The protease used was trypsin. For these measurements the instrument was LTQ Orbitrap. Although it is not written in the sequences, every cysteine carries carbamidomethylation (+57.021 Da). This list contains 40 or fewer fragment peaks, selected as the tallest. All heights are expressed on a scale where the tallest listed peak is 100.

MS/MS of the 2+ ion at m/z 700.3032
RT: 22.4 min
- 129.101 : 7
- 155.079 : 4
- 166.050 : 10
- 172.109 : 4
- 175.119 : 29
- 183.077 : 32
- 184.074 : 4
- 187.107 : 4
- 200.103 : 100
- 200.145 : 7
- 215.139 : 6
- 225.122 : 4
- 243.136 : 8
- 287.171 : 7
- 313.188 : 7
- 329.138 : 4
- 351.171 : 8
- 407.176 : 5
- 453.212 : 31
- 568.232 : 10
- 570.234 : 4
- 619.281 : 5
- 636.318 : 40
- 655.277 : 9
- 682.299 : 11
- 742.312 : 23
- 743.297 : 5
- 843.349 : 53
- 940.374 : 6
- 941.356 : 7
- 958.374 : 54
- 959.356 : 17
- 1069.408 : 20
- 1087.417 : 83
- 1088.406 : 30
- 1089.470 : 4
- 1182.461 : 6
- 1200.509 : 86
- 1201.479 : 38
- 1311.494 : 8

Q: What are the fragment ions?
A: 175.119 (y1) | 453.212 (y3) | 568.232 (y4) | 655.277 (y5) | 742.312 (y6) | 843.349 (y7) | 958.374 (y8) | 1087.417 (y9) | 1200.509 (y10) | 200.103 (b2) | 313.188 (b3) | 940.374 (y8-H2O) | 941.356 (y8-NH3) | 1069.408 (y9-H2O) | 183.077 (b2-NH3) | 172.109 (a2) | 215.139 (int IE-CO) | 225.122 (int IE-H2O) | 243.136 (int IE)

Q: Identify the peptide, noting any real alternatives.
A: AQIEDTSSDYDR (firm, 99%)

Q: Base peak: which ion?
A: Peak at m/z 200.103, assigned b2: the first 2 residues (AQ), charge 1+.